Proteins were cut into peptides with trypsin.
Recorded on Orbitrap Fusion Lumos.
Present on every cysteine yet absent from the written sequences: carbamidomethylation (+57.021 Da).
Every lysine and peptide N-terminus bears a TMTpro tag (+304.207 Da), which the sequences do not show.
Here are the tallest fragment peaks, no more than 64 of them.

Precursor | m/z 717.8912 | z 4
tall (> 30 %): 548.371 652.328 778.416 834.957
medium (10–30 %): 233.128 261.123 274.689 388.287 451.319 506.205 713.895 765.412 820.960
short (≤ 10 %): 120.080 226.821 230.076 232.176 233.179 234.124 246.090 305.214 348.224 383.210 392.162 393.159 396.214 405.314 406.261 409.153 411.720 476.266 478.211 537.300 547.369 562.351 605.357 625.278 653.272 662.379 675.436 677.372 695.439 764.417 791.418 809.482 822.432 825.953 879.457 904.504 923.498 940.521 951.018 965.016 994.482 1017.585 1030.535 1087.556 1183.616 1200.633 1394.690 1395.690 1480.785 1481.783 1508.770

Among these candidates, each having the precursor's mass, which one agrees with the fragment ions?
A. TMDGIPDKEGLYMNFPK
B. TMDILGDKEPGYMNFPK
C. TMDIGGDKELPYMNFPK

TMDIGGDKELPYMNFPK, labeled C. Matched b and y ions stand at 14 for A, 14 for B and 21 for C.

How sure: near certain
Identified fragments: 548.371 [y2] | 778.416 [b9++] | 834.957 [b10++] | 652.328 [b3] | 274.689 [y2++] | 451.319 [y1] | 765.412 [b4] | 261.123 [int PY] | 713.895 [b8++] | 233.128 [int PY-CO] | 506.205 [int PYMN] | 120.080 [immonium F] | 965.016 [b12++] | 305.214 [tag ion] | 695.439 [y3] | 653.272 [int PYMNF] | 994.482 [b7] | 1087.556 [b14++] | 809.482 [y4] | 406.261 [b1] | 562.351 [int KE] | 662.379 [int GGDK] | 822.432 [b5] | 537.300 [b2] | 392.162 [int PYM] | 393.159 [int MNF] | 825.953 [b10-H2O++] | 246.090 [int MN] | 605.357 [int GDK] | 675.436 [int KEL] | 348.224 [y3++] | 879.457 [b6] | 230.076 [int GGD] | 923.498 [y5-NH3] | 940.521 [y5] | 1183.616 [y7-NH3] | 409.153 [int YMN] | 1030.535 [b13++] | 1200.633 [y7]